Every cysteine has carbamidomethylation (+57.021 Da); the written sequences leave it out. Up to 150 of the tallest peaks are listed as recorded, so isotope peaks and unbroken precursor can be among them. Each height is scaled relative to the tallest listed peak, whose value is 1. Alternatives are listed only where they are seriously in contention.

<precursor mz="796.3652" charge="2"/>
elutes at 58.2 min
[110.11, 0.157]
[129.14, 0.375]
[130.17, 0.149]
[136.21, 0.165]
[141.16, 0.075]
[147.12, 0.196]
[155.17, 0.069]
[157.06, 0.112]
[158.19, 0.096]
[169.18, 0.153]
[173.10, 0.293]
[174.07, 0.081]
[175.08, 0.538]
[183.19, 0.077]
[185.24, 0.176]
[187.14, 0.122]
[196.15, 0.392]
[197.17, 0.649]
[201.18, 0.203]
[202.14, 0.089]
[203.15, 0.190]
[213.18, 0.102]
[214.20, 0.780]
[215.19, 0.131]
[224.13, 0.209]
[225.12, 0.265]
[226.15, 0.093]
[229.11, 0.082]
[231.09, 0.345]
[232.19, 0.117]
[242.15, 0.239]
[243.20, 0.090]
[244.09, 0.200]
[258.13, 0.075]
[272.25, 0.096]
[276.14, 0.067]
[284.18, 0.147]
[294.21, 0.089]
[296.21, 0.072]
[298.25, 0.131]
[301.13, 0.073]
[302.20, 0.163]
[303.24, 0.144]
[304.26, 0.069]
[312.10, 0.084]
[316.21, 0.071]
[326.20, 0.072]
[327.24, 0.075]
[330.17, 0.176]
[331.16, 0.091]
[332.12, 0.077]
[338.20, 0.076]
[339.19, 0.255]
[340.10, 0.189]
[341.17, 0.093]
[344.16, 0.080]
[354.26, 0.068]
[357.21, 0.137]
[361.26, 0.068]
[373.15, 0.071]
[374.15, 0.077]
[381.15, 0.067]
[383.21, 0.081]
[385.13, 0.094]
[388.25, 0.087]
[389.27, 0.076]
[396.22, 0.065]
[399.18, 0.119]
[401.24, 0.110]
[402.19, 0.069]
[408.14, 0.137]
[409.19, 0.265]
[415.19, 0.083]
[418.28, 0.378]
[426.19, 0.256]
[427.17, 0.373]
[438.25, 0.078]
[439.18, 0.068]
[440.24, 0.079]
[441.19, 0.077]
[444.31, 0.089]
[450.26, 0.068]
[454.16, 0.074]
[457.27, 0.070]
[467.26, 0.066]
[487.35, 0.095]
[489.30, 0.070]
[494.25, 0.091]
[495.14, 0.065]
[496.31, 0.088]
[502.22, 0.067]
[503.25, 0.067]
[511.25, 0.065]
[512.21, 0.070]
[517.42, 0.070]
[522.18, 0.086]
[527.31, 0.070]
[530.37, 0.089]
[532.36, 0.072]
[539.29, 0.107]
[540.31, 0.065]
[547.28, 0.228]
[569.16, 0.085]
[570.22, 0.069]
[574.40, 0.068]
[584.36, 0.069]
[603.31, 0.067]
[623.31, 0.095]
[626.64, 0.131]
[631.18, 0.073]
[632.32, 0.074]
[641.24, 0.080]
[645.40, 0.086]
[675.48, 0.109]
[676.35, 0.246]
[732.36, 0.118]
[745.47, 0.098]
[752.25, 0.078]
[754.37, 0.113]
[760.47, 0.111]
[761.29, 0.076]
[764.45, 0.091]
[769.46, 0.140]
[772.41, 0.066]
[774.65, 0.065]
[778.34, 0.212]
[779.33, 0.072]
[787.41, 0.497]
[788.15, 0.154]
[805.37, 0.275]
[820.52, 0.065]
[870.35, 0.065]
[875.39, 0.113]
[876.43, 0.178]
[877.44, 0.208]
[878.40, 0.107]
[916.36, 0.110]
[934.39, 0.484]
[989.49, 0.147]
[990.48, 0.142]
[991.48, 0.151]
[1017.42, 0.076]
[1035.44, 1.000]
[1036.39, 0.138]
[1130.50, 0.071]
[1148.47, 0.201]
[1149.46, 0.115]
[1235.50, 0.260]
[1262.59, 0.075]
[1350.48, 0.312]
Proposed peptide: QIDSLTEEEEGWR - almost certain
Modifications: none
Chemical formula: C67H102N18O27
Monoisotopic mass: 1590.7162 Da
Matched intensity: 35%
Order not shown by the fragments: none
Peaks accounted for: y1 at 175.08, y2 at 361.26, y3 at 418.28, y4 at 547.28, y5 at 676.35, y6 at 805.37, y7 at 934.39, y8 at 1035.44, y9 at 1148.47, y10 at 1235.50, y11 at 1350.48, y12^2+ at 732.36, b2 at 242.15, b3 at 357.21, b4 at 444.31, y2-17 at 344.16, y3-17 at 401.24, y9-18 at 1130.50, b2-18 at 224.13, b2-17 at 225.12, b3-18 at 339.19, b4-18 at 426.19, b4-17 at 427.17, b5-18 at 539.29, b6-17 at 641.24, b7-18 at 769.46, a2 at 214.20, b8 or y7-18 at 916.36, y8 M+1 at 1036.39, y9 M+1 at 1149.46

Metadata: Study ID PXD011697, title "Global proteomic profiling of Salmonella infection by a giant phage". Sample details: organism: Salmonella enterica serovar Typhimurium; material: cells; medium: M9CA medium with glucose. Proteolysis was carried out with trypsin. Recorded on Orbitrap Fusion Lumos. Fragment tolerance: 0.5 m/z.